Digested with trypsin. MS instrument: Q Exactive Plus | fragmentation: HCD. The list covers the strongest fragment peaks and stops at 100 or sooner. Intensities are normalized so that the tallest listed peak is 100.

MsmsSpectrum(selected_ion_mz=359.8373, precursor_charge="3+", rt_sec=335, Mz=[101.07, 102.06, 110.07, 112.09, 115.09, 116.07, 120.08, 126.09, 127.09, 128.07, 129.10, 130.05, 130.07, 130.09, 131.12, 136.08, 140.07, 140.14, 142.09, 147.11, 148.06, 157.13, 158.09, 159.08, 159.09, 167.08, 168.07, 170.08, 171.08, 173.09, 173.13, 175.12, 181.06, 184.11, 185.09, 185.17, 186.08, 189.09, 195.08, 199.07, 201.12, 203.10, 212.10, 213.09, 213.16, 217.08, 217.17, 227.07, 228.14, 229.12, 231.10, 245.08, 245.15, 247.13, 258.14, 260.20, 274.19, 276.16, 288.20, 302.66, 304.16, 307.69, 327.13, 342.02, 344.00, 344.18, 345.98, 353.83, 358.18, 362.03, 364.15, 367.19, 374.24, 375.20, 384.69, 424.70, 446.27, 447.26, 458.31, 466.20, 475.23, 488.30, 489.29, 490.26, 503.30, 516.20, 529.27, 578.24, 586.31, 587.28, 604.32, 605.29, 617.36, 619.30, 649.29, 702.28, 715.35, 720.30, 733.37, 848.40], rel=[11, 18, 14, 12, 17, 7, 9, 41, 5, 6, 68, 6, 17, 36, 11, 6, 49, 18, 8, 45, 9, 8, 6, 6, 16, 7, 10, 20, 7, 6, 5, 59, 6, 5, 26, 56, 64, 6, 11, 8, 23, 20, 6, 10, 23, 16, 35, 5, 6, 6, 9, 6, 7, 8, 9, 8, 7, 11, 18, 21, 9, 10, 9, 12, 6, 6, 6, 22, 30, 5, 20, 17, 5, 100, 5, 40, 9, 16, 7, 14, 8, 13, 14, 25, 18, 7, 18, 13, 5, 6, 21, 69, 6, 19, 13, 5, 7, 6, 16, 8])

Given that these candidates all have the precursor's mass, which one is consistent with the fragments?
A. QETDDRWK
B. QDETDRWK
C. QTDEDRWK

Candidate C, QTDEDRWK.

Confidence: 99%
Peak labels: 129.10 [y1-H2O] | 147.11 [y1] | 424.70 [y6^2] | 130.09 [y1-NH3] | 358.18 [y5-H2O^2] | 353.83 [p-H2O^3] | 604.32 [y4] | 302.66 [y4^2] | 364.15 [b6-H2O^2] | 102.06 [imm. E] | 367.19 [y5^2] | 733.37 [y5] | 159.09 [imm. W] | 489.29 [y3] | 466.20 [b7^2] | 112.09 [imm. R-NH3] | 101.07 [a1] | 213.09 [b2-NH3] | 327.13 [b3-H2O] | 475.23 [y7^2] | 848.40 [y6] | 516.20 [int DEDR] | 245.15 [y3^2] | 715.35 [y5-H2O] | 212.10 [b2-H2O] | 586.31 [y4-H2O]